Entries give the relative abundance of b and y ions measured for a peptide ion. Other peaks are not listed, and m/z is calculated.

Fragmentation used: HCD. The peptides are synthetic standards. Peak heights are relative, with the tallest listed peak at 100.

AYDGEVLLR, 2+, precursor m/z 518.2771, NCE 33
175.119, 14 <y1>
235.108, 13 <b2>
288.203, 6 <y2>
350.135, 4 <b3>
401.287, 10 <y3>
407.156, 1 <b4>
500.355, 20 <y4>
629.398, 8 <y5>
686.420, 48 <y6>
801.446, 100 <y7>
964.510, 5 <y8>

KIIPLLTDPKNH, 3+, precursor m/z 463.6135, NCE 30
156.077, 21 <y1>
242.186, 8 <b2>
248.137, 100 <y4++>
270.120, 21 <y2>
305.651, 3 <y5++>
355.270, 24 <b3>
356.175, 8 <y6++>
398.215, 10 <y3>
412.717, 7 <y7++>
452.323, 12 <b4>
469.259, 8 <y8++>
495.267, 86 <y4>
517.785, 68 <y9++>
560.360, 14 <b10++>
565.407, 39 <b5>
574.327, 24 <y10++>
610.294, 13 <y5>
617.382, 2 <b11++>
678.491, 10 <b6>
711.342, 30 <y6>
824.426, 20 <y7>
894.566, 11 <b8>
937.510, 7 <y8>
1034.563, 8 <y9>

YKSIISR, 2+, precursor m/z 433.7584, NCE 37
175.119, 14 <y1>
262.151, 5 <y2>
292.166, 5 <b2>
352.227, 3 <y6++>
375.235, 10 <y3>
379.198, 1 <b3>
488.319, 14 <y4>
575.351, 100 <y5>
703.446, 10 <y6>